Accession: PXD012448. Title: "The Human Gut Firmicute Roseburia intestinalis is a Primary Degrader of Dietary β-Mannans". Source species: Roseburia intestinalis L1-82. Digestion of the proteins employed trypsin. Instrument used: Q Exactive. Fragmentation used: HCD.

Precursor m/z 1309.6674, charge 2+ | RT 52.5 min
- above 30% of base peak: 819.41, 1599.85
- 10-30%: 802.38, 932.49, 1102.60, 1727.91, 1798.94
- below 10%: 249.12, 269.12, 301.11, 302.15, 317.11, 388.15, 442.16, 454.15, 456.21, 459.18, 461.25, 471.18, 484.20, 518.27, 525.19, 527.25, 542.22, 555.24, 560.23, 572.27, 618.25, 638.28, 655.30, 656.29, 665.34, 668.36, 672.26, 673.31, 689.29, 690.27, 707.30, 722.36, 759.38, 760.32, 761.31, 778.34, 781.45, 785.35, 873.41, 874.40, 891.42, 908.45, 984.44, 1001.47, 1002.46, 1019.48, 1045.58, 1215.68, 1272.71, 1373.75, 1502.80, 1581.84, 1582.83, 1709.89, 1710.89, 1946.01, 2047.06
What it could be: {"IASDNATFAQPETGLGIIPGFGGTQR": "near certain"}
Mods: none; Explained intensity: 83%; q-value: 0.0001; Neutral mass: 2617.320 Da; Order taken from the database: I1-A6, G23-R26
Explained peaks:
249.12 internal TF
301.11 internal DNA
302.15 internal PGF
317.11 internal SDN
388.15 internal ASDN
456.21 internal QPET
461.25 y4
484.20 b5-NH3
518.27 y5
555.24 b6-NH3
572.27 b6
655.30 b7-H2O
656.29 b7-NH3
665.34 y6
673.31 b7
722.36 y7
802.38 b8-H2O
819.41 y8
873.41 b9-H2O
874.40 b9-NH3
891.42 b9
932.49 y9
1001.47 b10-H2O
1002.46 b10-NH3
1019.48 b10
1045.58 y10
1102.60 y11
1215.68 y12
1272.71 y13
1373.75 y14
1502.80 y15
1581.84 y16-H2O
1582.83 y16-NH3
1599.85 y16
1709.89 y17-H2O
1710.89 y17-NH3
1727.91 y17
1798.94 y18
1946.01 y19
2047.06 y20